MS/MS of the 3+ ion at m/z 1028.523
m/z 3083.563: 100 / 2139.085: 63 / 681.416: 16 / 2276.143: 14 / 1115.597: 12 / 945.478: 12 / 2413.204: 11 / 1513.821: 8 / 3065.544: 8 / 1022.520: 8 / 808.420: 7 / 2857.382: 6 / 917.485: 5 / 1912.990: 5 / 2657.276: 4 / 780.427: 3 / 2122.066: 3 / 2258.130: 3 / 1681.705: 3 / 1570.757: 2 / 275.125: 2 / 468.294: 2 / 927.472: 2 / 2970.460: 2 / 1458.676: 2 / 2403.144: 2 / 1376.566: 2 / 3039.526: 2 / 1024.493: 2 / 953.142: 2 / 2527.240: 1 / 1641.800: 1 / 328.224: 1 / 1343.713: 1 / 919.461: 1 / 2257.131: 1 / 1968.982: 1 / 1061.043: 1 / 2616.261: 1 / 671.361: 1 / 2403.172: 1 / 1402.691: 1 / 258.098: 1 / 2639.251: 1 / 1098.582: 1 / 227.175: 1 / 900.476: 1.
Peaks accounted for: 3083.56 p, 2139.09 y21, 681.42 y6, 2276.14 y22, 1115.60 y10, 945.48 b8, 2413.20 y23, 1513.82 y14, 1022.52 p-H2O³⁺, 808.42 b7, 2857.38 y27, 917.49 a8, 1912.99 y19, 2657.28 y25, 780.43 a7, 2122.07 y21-NH3, 2258.13 y22-H2O, 1570.76 b15, 275.13 int HH, 468.29 y4, 927.47 b18²⁺, 2970.46 y28, 2403.14 b23, 1641.80 b16, 328.22 b3, 1343.71 y12, 1968.98 b19, 1061.04 y21-H2O²⁺, 2616.26 b25, 671.36 b6, 2639.25 y25-H2O, 1098.58 y10-NH3, 227.18 b2
Potential peptides: {"IITVEDHHPEGGLGDAVLDAFTDGRPVPR": "high, 99%"}
Modified residues: none
Formula: C135H211N39O44
Share of listed intensity explained: 91%
Bond coverage: 15 of 28
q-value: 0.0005
Species: Streptomyces rimosus
Measured neutral mass: 3082.547 Da
Residues whose order the peaks leave open: E5-D6, P9-E10, G11-D15, A20-D23, G24-R25, P26-R29

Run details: The sample was obtained from Streptomyces rimosus subsp. rimosus. Experimental condition: material: cells. The digest was prepared with trypsin. MS used: Q Exactive HF. Multiply charged fragments may be listed at their singly charged m/z, since the data were charge-deconvoluted.